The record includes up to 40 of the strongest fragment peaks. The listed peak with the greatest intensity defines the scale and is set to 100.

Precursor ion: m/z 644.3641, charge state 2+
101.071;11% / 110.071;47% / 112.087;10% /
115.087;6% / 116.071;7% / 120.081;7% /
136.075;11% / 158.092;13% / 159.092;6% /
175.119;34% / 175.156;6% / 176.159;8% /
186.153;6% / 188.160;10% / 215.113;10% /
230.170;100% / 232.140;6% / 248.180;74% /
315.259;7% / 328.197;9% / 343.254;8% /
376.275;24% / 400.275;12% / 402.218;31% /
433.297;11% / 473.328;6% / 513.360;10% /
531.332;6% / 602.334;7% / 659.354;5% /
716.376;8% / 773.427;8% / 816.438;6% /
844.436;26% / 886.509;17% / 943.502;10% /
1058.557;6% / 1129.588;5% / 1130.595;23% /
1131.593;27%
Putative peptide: [+229.1629]-GDLSGGQVLGR (confidence 99%)
Formula: C51[13C]4H95N16[15N]O18
Calculated monoisotopic mass: 1286.7146 Da
Explained intensity: 49%
Precursor neutral mass: 1286.714 Da
Matched peaks:
* 230.170 = cleaved tag
* 175.119 = y1
* 402.218 = b2
* 844.436 = b7
* 886.509 = y9
* 158.092 = y1-NH3
* 101.071 = Q immonium
* 215.113 = y2-NH3
* 943.502 = b8
* 112.087 = R-NH3 immonium
* 328.197 = y3-NH3
* 716.376 = b6
* 773.427 = y8
* 602.334 = b4
* 232.140 = y2
* 816.438 = a7
* 659.354 = b5

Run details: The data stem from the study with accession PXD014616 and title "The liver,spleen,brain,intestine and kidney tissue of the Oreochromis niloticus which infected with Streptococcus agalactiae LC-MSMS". The sample originates from Oreochromis niloticus niloticus. Tissue lysis in urea/SDS, reduction, alkylation, trypsin digestion, TMT labelling, pooling, high-pH reversed-phase fractionation, then nanoLC C18 with Q Exactive MS/MS (m/z 350-1300). The sample: fraction: 10. The sample was digested using trypsin. Spectra were acquired by HCD fragmentation; the instrument was Q Exactive.